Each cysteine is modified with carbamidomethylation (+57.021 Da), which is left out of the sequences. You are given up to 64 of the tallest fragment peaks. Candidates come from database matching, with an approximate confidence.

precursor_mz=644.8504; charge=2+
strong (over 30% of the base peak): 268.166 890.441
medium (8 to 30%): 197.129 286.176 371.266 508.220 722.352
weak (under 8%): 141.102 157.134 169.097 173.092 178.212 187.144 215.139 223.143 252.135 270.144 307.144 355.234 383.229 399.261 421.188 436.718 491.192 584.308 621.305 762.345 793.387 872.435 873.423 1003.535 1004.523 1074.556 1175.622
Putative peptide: LTAIPATLSNCK, 99%
Elemental formula: C55H97N15O18S; Explained intensity: 96%; Bonds covered: 10 of 11; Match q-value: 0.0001; Precursor neutral mass: 1287.686 Da
Fragment matches: 141.102 is int PA-CO; 169.097 is int PA; 173.092 is int TA; 187.144 is a_2; 197.129 is b_2-H2O; 215.139 is b_2; 252.135 is int PAT-H2O; 268.166 is b_3-H2O; 270.144 is int PAT; 286.176 is b_3; 307.144 is y_2; 371.266 is a_4; 383.229 is int TAIP; 399.261 is b_4; 421.188 is y_3; 436.718 is y_8-H2O++; 491.192 is y_4-NH3; 508.220 is y_4; 584.308 is int PATLSN; 621.305 is y_5; 722.352 is y_6; 793.387 is y_7; 872.435 is y_8-H2O; 873.423 is y_8-NH3; 890.441 is y_8; 1003.535 is y_9; 1074.556 is y_10; 1175.622 is y_11

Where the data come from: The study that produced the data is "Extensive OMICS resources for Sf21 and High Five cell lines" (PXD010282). Organisms in this study: Spodoptera frugiperda and Trichoplusia ni. Experimental condition: strain: High Five; material: cells; extract: tryptic peptides, high pH reversed-phase prefractionated; method: MaxQuant Andromeda peak list, HCD FTMS. Protease used: trypsin. Note that fragments of known charge are reported as if singly charged.